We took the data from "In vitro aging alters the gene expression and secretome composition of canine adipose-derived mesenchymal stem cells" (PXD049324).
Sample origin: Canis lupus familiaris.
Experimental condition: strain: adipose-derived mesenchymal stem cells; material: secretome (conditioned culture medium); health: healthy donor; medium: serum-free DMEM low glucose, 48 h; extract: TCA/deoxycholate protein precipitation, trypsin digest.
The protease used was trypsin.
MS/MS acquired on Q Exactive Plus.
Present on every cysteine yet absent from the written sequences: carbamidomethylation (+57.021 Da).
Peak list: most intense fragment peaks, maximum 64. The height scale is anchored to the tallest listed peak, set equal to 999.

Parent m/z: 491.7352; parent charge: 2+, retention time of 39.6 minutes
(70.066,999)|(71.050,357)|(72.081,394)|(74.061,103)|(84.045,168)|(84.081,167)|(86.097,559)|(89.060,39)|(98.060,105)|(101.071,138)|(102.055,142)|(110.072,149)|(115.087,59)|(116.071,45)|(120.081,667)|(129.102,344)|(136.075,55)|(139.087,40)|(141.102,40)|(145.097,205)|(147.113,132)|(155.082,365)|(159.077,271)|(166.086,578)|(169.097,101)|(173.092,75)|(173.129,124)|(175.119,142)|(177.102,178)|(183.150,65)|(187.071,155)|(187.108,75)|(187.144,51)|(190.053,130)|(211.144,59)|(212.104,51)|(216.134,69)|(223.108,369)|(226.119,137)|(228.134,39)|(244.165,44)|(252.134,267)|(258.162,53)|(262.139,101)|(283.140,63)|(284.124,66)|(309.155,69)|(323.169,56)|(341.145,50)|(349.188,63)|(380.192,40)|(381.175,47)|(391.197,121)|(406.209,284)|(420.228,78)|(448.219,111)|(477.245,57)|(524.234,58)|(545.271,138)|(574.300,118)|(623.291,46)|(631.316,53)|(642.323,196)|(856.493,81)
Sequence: GEPGPPGPAGF, probability 0.99
PTMs: none | Mass error: +0.3 ppm | Specificity: one end was not made by the enzyme | Order not shown by the fragments: G1-E2, P8-A9
Labelled peaks:
(70.066,999) imm(P)|(71.050,357) ?|(72.081,394) ?|(74.061,103) ?|(84.045,168) imm(E-H2O)|(84.081,167) ?|(86.097,559) ?|(89.060,39) ?|(98.060,105) ?|(101.071,138) ?|(102.055,142) imm(E)|(110.072,149) ?|(115.087,59) ?|(116.071,45) ?|(120.081,667) imm(F)|(129.102,344) ?|(136.075,55) ?|(139.087,40) ?|(141.102,40) ?|(145.097,205) ?|(147.113,132) ?|(155.082,365) ?|(159.077,271) a_2|(166.086,578) y_1|(169.097,101) ?|(173.092,75) ?|(173.129,124) ?|(175.119,142) ?|(177.102,178) ?|(183.150,65) ?|(187.071,155) b_2|(187.108,75) ?|(187.144,51) ?|(190.053,130) ?|(211.144,59) ?|(212.104,51) ?|(216.134,69) ?|(223.108,369) y_2|(226.119,137) internal GPA|(228.134,39) ?|(244.165,44) ?|(252.134,267) internal PGP|(258.162,53) ?|(262.139,101) ?|(283.140,63) internal GPAG|(284.124,66) b_3|(309.155,69) internal GPPG|(323.169,56) internal PGPA|(341.145,50) b_4|(349.188,63) internal PGPP|(380.192,40) internal PGPAG|(381.175,47) internal EPGP|(391.197,121) y_4|(406.209,284) internal PGPPG|(420.228,78) ?|(448.219,111) y_5|(477.245,57) internal PPGPAG|(524.234,58) ?|(545.271,138) y_6|(574.300,118) ?|(623.291,46) ?|(631.316,53) ?|(642.323,196) y_7|(856.493,81) ?